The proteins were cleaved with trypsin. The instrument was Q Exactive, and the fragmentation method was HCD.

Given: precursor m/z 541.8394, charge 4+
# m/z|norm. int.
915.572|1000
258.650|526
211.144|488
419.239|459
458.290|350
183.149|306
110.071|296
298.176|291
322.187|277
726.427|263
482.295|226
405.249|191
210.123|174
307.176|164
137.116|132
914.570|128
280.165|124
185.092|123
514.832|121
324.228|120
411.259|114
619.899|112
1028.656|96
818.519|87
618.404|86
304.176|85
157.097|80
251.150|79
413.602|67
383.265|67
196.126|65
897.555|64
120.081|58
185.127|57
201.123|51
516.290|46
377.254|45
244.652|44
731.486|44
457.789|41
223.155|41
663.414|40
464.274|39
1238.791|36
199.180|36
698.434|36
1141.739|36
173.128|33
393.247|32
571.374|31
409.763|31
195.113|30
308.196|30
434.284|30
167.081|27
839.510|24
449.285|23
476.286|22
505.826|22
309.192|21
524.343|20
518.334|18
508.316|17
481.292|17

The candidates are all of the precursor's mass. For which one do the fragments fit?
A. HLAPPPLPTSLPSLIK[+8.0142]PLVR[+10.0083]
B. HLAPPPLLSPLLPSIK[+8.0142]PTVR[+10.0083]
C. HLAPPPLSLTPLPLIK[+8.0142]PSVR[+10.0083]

B, peptide HLAPPPLLSPLLPSIK[+8.0142]PTVR[+10.0083]. Matched b and y ions: 9 for A, 25 for B and 13 for C.

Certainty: 0.99
Peak annotations: {"110.071": "imm H", "157.097": "int SP-CO", "167.081": "int SP-H2O", "173.128": "int LS-CO", "183.149": "int PL-CO", "185.092": "int SP", "185.127": "y1", "195.113": "int PP", "201.123": "int LS", "210.123": "b4(2+)", "211.144": "int PL", "223.155": "a2", "251.150": "b2", "258.650": "b5(2+)", "280.165": "int LSP-H2O", "298.176": "int LSP", "304.176": "b3-H2O", "307.176": "b6(2+)", "308.196": "int PPL", "322.187": "b3", "324.228": "int PLL", "405.249": "int PPPL", "409.763": "y7(2+)", "411.259": "int PLLS", "413.602": "y11(3+)", "419.239": "b4", "434.284": "int PSIK[+8.0142]", "449.285": "y8-H2O(2+)", "458.290": "y8(2+)", "482.295": "y4", "505.826": "y9-H2O(2+)", "514.832": "y9(2+)", "516.290": "b5", "518.334": "int PPPLL", "571.374": "y10(2+)", "618.404": "y5", "619.899": "y11(2+)", "663.414": "y12(2+)", "698.434": "a7", "726.427": "b7", "731.486": "y6", "818.519": "y7", "839.510": "b8", "897.555": "y8-H2O", "915.572": "y8", "1028.656": "y9", "1141.739": "y10", "1238.791": "y11"}